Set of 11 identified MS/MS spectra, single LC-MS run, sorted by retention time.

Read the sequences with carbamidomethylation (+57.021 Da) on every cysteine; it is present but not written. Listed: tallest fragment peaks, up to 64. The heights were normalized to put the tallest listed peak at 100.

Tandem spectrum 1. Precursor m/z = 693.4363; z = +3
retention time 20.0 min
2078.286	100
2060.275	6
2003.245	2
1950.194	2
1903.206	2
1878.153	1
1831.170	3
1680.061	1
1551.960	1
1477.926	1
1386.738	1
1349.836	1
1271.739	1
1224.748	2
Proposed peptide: KAGAAKAKKPAGAAKKPKKATG [90%]
Calculated monoisotopic mass: 2077.2848 Da
Mass error: +1.1 ppm
Bonds covered: 8 of 21
Marked peaks:
ion	m/z
y13	1224.748
b15	1349.836
b16	1477.926
y16	1551.960
y17	1680.061
b19	1831.170
y21	1950.194
b21	2003.245
parent	2078.286

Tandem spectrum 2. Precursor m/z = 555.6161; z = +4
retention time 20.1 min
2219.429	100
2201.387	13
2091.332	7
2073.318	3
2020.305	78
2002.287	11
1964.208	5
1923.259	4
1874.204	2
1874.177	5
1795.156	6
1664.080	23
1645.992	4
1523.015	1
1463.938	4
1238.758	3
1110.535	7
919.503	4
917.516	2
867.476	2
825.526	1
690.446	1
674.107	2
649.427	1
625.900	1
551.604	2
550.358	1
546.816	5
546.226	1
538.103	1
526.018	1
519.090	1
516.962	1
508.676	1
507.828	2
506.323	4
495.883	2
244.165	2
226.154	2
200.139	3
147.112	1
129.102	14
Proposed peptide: AKPKSGKPKVTKAKKAAPKKK [90%]
Calculated monoisotopic mass: 2218.4365 Da
Mass error: -0.6 ppm
Bonds covered: 7 of 20
Marked peaks:
ion	m/z
y1-H2O	129.102
y1	147.112
b2	200.139
b16³⁺	550.358
b12²⁺	625.900
y19³⁺	674.107
y14	1523.015
y17	1795.156
y18	1923.259
y19-H2O	2002.287
y19	2020.305
b20	2073.318
parent	2219.429

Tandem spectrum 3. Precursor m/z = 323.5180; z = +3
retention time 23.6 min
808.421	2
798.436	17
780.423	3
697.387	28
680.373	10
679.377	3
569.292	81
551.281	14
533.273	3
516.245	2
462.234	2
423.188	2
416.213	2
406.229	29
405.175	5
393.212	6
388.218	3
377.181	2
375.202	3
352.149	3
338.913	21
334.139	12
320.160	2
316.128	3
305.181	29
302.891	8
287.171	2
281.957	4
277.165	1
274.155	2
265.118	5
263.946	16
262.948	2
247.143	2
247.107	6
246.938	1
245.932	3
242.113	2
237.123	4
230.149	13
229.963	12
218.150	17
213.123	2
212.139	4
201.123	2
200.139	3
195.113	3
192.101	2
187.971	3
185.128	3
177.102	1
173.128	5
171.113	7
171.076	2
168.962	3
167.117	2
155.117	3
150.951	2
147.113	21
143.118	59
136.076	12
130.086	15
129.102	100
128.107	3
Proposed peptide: AVTKYTSAK [99%]
Calculated monoisotopic mass: 967.5338 Da
Mass error: -1.7 ppm
Bonds covered: 7 of 8
Marked peaks:
ion	m/z
y1-H2O	129.102
y1-NH3	130.086
Y immonium	136.076
a2	143.118
y1	147.113
b2	171.113
y2-H2O	200.139
y2-NH3	201.123
internal-TK-H2O	212.139
y2	218.150
internal-TK	230.149
internal-YT-CO	237.123
internal-YT-H2O	247.107
internal-YT	265.118
y3-H2O	287.171
y3	305.181
internal-YTS-H2O	334.139
internal-YTS	352.149
internal-TKY-H2O	375.202
y4-H2O	388.218
internal-TKY	393.212
y4	406.229
internal-YTSA	423.188
y5-H2O	551.281
y5	569.292
y6-H2O	679.377
y6	697.387
y7-H2O	780.423
y7	798.436

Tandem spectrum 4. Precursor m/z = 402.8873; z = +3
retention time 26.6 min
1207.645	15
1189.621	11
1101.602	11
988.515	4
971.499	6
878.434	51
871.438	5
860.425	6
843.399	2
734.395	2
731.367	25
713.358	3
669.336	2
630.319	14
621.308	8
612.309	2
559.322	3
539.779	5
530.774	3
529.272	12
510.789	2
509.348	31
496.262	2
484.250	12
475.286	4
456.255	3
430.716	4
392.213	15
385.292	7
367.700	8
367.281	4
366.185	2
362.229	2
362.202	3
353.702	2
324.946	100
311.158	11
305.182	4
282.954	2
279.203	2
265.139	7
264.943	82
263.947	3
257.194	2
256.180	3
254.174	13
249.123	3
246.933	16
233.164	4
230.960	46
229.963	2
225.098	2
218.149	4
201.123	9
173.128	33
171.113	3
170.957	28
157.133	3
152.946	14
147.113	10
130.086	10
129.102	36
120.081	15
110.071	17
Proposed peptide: KSLFTTHSSAK [99%]
Calculated monoisotopic mass: 1205.6404 Da
Mass error: -0.3 ppm
Bonds covered: 10 of 10
Marked peaks:
ion	m/z
H immonium	110.071
F immonium	120.081
y1-H2O	129.102
y1-NH3	130.086
y1	147.113
y2-NH3	201.123
y2	218.149
y5²⁺	265.139
y3	305.182
y7²⁺	366.185
y4	392.213
y8-H2O²⁺	430.716
y9²⁺	496.262
y5	529.272
b10²⁺	530.774
y10²⁺	539.779
b5-H2O	559.322
y6-H2O	612.309
y6	630.319
y7-H2O	713.358
y7	731.367
y8-H2O	860.425
y8	878.434
b9-H2O	971.499
Looks chimeric with: RTPEHLISQK, charge 3, m/z 403.56; its peaks: y3 362.202, y4 475.286, b4 484.250, b5 621.308, b6 734.395

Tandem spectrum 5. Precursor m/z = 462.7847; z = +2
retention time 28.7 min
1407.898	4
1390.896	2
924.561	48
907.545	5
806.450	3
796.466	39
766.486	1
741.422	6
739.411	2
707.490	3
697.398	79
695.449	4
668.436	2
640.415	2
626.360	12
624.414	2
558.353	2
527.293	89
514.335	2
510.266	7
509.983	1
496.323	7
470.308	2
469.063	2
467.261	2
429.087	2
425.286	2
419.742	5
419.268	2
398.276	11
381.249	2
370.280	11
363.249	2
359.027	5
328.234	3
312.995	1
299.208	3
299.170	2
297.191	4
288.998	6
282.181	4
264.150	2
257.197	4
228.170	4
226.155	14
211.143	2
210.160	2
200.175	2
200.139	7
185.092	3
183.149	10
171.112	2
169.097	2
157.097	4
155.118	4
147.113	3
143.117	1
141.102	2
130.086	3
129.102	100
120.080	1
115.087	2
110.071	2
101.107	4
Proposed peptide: KVAVPGPTR [99%]
Calculated monoisotopic mass: 923.5553 Da
Mass error: -0.4 ppm
Bonds covered: 4 of 8
Marked peaks:
ion	m/z
a1	101.107
internal-VA-CO	143.117
internal-VA	171.112
a2	200.175
b2-H2O	210.160
b2-NH3	211.143
b2	228.170
y5²⁺	264.150
b3-NH3	282.181
b3	299.208
a4	370.280
b4-NH3	381.249
b4	398.276
y5-NH3	510.266
y5	527.293
y6	626.360
y7	697.398
y8	796.466
parent	924.561

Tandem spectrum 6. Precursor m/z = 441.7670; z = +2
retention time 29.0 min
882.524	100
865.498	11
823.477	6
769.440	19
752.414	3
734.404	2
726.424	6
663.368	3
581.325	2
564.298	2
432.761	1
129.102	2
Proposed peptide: RPNGRVAL [90%]
Calculated monoisotopic mass: 881.5195 Da
Mass error: -0.1 ppm
Bonds covered: 2 of 7
Marked peaks:
ion	m/z
parent-H2O²⁺	432.761
b5-NH3	564.298
b5	581.325
b6-NH3	663.368
y7	726.424
b7-NH3	734.404
parent	882.524

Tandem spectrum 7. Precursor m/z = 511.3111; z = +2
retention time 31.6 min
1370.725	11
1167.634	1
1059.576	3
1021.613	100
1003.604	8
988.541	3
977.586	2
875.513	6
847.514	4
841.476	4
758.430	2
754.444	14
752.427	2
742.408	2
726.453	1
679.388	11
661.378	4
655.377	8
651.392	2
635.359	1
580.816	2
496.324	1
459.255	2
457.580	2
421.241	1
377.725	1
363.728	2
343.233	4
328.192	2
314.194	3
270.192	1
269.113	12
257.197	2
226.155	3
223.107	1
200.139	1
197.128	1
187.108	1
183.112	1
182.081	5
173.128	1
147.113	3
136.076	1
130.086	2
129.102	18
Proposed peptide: RIPGPGTPVK [90%]
Calculated monoisotopic mass: 1020.6080 Da
Mass error: -0.4 ppm
Bonds covered: 4 of 9
Marked peaks:
ion	m/z
y1-H2O	129.102
y1-NH3	130.086
y1	147.113
b2	270.192
y7²⁺	328.192
y3	343.233
a7	651.392
y7	655.377
b7-H2O	661.378
b7	679.388
y8	752.427
b8-H2O	758.430
a9	847.514
b9	875.513
parent	1021.613

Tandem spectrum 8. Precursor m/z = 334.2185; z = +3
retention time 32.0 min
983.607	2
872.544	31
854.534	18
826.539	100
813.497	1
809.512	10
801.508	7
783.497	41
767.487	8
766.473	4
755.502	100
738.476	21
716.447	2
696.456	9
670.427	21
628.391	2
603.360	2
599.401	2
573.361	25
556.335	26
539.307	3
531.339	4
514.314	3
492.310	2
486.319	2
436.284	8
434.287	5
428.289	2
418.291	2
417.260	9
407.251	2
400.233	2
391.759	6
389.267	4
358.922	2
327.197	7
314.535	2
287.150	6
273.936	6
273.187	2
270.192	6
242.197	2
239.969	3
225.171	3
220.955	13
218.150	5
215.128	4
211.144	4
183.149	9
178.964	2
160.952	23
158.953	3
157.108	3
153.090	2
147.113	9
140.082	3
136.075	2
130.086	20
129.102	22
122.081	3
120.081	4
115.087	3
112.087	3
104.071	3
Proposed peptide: RLFRPLAK [99%]
Calculated monoisotopic mass: 999.6342 Da
Mass error: -0.5 ppm
Bonds covered: 5 of 7
Marked peaks:
ion	m/z
R-NH3 immonium	112.087
F immonium	120.081
y1-H2O	129.102
y1-NH3	130.086
y1	147.113
y2	218.150
a2	242.197
b2	270.192
b5-NH3²⁺	327.197
a3	389.267
b3-NH3	400.233
b3	417.260
y4	428.289
internal-LFRP	514.314
b4-NH3	556.335
b4	573.361
a6	755.502
b6-NH3	766.473
b6	783.497
a7	826.539
b7	854.534

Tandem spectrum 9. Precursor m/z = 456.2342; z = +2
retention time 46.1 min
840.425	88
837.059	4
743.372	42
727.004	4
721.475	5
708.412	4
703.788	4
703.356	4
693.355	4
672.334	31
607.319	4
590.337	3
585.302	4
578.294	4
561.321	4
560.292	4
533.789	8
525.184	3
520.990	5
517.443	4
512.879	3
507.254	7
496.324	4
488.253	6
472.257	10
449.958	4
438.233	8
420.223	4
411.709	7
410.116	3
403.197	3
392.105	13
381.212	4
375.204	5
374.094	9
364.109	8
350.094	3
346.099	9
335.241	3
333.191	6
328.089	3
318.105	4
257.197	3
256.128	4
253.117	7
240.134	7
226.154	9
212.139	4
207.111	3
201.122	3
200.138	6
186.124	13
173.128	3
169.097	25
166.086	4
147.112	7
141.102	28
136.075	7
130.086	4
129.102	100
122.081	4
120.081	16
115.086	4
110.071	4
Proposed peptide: APASFGKSF [99%]
Calculated monoisotopic mass: 910.4549 Da
Mass error: -1.1 ppm
Bonds covered: 8 of 8
Marked peaks:
ion	m/z
F immonium	120.081
a2	141.102
y1	166.086
b2	169.097
internal-GK	186.124
a3	212.139
b3	240.134
y2	253.117
internal-PAS	256.128
internal-FGK	333.191
y3	381.212
internal-PASF	403.197
y8-H2O²⁺	411.709
y4-H2O	420.223
y4	438.233
y5	585.302
y6	672.334
y7	743.372
y8	840.425

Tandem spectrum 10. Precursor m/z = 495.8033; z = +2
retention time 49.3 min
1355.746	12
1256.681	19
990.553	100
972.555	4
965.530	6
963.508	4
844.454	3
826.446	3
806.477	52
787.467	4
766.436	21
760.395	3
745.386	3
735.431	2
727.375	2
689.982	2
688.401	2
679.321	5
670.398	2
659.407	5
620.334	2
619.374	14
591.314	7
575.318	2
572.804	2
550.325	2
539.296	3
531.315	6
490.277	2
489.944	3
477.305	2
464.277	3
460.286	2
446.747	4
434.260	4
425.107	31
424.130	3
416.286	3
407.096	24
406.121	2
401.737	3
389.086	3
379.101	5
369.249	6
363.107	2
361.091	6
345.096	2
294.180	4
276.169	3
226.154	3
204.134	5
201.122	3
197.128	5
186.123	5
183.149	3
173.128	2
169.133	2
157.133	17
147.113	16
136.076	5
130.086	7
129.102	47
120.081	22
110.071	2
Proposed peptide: AIFKDLVGK [99%]
Calculated monoisotopic mass: 989.5910 Da
Mass error: +1.1 ppm
Bonds covered: 7 of 8
Marked peaks:
ion	m/z
F immonium	120.081
y1-H2O	129.102
y1-NH3	130.086
y1	147.113
a2	157.133
y2-H2O	186.123
y2	204.134
y4	416.286
y5	531.315
b5	575.318
y6	659.407
b6	688.401
b7	787.467
y7	806.477

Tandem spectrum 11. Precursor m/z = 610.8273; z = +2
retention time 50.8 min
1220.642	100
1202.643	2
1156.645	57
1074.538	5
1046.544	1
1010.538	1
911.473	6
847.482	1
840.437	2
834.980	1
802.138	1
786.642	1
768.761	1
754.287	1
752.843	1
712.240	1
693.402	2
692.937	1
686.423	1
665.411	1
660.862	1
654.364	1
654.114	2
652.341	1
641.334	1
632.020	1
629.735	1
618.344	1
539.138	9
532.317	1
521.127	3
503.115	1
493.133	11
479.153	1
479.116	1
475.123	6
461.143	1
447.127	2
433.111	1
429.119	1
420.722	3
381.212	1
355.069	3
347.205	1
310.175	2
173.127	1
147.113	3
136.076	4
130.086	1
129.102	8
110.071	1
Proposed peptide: [Gln->pyro-Glu]-QLRAQIM[Oxidation]AYK [90%]
Calculated monoisotopic mass: 1219.6383 Da
Mass error: +1.4 ppm
Bonds covered: 5 of 9
Marked peaks:
ion	m/z
y1-H2O	129.102
y1-NH3	130.086
Y immonium	136.076
y1	147.113
y2	310.175
b6²⁺	347.205
y3	381.212
b7²⁺	420.722
y5	641.334
a6	665.411
b6	693.402
b7	840.437
b8-CH4SO	847.482
b8	911.473
b9-CH4SO	1010.538
a9	1046.544
b9	1074.538
parent	1220.642

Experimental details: The analysed material came from Homo sapiens. Experimental condition: strain: Jurkat; material: cells; health: T-cell acute lymphoblastic leukemia; treatment: lysis with Triton X-100; dose: 0.113% (w/v); detergent concentration: high relative to critical micelle concentration; extract: HLA class I immunoprecipitation (W6/32); fraction: pooled even fractions. Proteolytic digestion was not part of the sample preparation. For these measurements the instrument was Orbitrap Fusion Lumos.